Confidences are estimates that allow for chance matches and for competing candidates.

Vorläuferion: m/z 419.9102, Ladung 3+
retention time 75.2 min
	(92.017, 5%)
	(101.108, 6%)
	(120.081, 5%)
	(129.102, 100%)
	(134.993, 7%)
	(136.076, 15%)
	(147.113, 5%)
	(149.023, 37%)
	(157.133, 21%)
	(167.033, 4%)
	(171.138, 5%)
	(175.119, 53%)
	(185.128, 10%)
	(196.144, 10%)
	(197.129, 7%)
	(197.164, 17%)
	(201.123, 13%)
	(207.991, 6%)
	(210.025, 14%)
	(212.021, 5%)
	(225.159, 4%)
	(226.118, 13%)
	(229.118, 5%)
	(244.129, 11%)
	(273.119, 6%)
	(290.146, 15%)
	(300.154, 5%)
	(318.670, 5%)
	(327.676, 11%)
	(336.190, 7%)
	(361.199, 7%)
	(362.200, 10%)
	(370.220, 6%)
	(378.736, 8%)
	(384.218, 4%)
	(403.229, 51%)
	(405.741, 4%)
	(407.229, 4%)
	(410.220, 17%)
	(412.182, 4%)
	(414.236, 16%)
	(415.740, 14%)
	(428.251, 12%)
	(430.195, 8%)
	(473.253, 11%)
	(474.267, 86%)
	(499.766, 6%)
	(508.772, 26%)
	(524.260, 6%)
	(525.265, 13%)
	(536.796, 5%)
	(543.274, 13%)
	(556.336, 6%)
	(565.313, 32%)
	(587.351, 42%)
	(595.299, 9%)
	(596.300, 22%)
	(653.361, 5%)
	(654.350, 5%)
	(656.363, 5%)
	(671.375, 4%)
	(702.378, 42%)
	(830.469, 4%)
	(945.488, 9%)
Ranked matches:
1. KLADKDLALDR: 99%
Molecular formula: C54H96N16O18
Calculated mass: 1256.7089 Da
Error: -0.1 ppm
Explained intensity: 57%
Backbone bonds with an ion: 10 of 10
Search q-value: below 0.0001
Ions assigned:
	(92.017, 5%) [?]
	(101.108, 6%) [a1]
	(120.081, 5%) [?]
	(129.102, 100%) [?]
	(134.993, 7%) [?]
	(136.076, 15%) [?]
	(147.113, 5%) [?]
	(149.023, 37%) [?]
	(157.133, 21%) [LA-CO internal]
	(167.033, 4%) [?]
	(171.138, 5%) [?]
	(175.119, 53%) [y1]
	(185.128, 10%) [LA internal]
	(196.144, 10%) [?]
	(197.129, 7%) [?]
	(197.164, 17%) [?]
	(201.123, 13%) [DL-CO internal]
	(207.991, 6%) [?]
	(210.025, 14%) [?]
	(212.021, 5%) [?]
	(225.159, 4%) [b2-NH3]
	(226.118, 13%) [?]
	(229.118, 5%) [DL internal]
	(244.129, 11%) [DK internal]
	(273.119, 6%) [y2-NH3]
	(290.146, 15%) [y2]
	(300.154, 5%) [LAD internal]
	(318.670, 5%) [?]
	(327.676, 11%) [b6-NH3(2+)]
	(336.190, 7%) [b6(2+)]
	(361.199, 7%) [?]
	(362.200, 10%) [?]
	(370.220, 6%) [?]
	(378.736, 8%) [?]
	(384.218, 4%) [b7-NH3(2+)]
	(403.229, 51%) [y3]
	(405.741, 4%) [?]
	(407.229, 4%) [y7-NH3(2+)]
	(410.220, 17%) [?]
	(412.182, 4%) [?]
	(414.236, 16%) [precursor-NH3(3+)]
	(415.740, 14%) [y7(2+)]
	(428.251, 12%) [b4]
	(430.195, 8%) [ADKD internal]
	(473.253, 11%) [y8(2+)]
	(474.267, 86%) [y4]
	(499.766, 6%) [y9-H2O(2+)]
	(508.772, 26%) [y9(2+)]
	(524.260, 6%) [?]
	(525.265, 13%) [?]
	(536.796, 5%) [?]
	(543.274, 13%) [?]
	(556.336, 6%) [?]
	(565.313, 32%) [y10(2+)]
	(587.351, 42%) [y5]
	(595.299, 9%) [?]
	(596.300, 22%) [?]
	(653.361, 5%) [b6-H2O]
	(654.350, 5%) [b6-NH3]
	(656.363, 5%) [?]
	(671.375, 4%) [b6]
	(702.378, 42%) [y6]
	(830.469, 4%) [y7]
	(945.488, 9%) [?]

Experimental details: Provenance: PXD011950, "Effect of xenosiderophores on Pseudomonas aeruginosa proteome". Origin (species): Pseudomonas aeruginosa PAO1. Conditions of this sample: strain: PAO1; material: cell lysate; medium: iron-starvation medium. Peptides were produced with trypsin as the protease. The instrument used was Q Exactive.